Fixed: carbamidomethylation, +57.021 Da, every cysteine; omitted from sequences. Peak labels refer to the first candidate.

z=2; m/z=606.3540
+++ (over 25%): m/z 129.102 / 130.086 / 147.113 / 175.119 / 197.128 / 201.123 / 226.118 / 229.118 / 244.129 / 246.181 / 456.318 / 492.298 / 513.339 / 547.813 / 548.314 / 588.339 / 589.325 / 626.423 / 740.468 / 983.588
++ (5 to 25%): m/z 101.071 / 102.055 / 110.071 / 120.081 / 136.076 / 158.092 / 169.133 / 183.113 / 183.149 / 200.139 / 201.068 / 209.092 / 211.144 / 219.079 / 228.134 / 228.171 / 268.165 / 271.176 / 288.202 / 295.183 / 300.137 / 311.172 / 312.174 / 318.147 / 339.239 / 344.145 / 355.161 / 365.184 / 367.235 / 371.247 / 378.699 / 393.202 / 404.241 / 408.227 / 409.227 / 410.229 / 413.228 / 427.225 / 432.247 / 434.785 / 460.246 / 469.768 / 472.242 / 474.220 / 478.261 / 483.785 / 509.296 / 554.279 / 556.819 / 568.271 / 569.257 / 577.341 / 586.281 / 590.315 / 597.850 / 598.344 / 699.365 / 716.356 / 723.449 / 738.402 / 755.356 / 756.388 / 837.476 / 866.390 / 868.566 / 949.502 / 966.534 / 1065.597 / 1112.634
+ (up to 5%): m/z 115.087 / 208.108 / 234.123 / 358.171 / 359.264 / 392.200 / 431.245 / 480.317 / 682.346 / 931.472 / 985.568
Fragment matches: [(102.055, "immonium E"), (129.102, "y1-H2O"), (130.086, "y1-NH3"), (147.113, "y1"), (183.149, "int. PL-CO"), (200.139, "int. NI-CO"), (201.123, "a2"), (211.144, "int. PL"), (228.134, "int. NI"), (228.171, "y2-H2O"), (229.118, "b2"), (244.129, "int. DK"), (246.181, "y2"), (268.165, "int. IGP"), (344.145, "b3"), (358.171, "int. DKN"), (359.264, "y3"), (367.235, "int. GPLV"), (378.699, "b7^2"), (427.225, "b8^2"), (434.785, "y8^2"), (456.318, "y4"), (472.242, "b4"), (483.785, "y9-NH3^2"), (492.298, "y9^2"), (513.339, "y5"), (547.813, "y10-H2O^2"), (548.314, "y10-NH3^2"), (556.819, "y10^2"), (568.271, "b5-H2O"), (569.257, "b5-NH3"), (586.281, "b5"), (626.423, "y6"), (682.346, "b6-NH3"), (699.365, "b6"), (723.449, "y7-NH3"), (740.468, "y7"), (756.388, "b7"), (868.566, "y8"), (949.502, "b9-NH3"), (966.534, "b9"), (983.588, "y9"), (1065.597, "b10"), (1112.634, "y10")]
Best candidate: VEDKNIGPLVK (0.99)
Mods: none
Monoisotopic mass: 1210.6921 Da
Matched intensity: 64%
Cleavages seen: 10 of 10
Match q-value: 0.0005
Source protein: NADH-ubiquinone oxidoreductase 75 kDa subunit, mitochondrial (Ndufs1, Q91VD9)
Residues: 160-170
Species: Mus musculus
Order taken from the database: none

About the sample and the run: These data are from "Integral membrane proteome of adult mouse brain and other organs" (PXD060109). The sample was prepared from Mus musculus. Sample details: genotype: wild type; material: heart; extract: integral membrane fraction (carbonate-extracted); time: adult. The digestion used trypsin.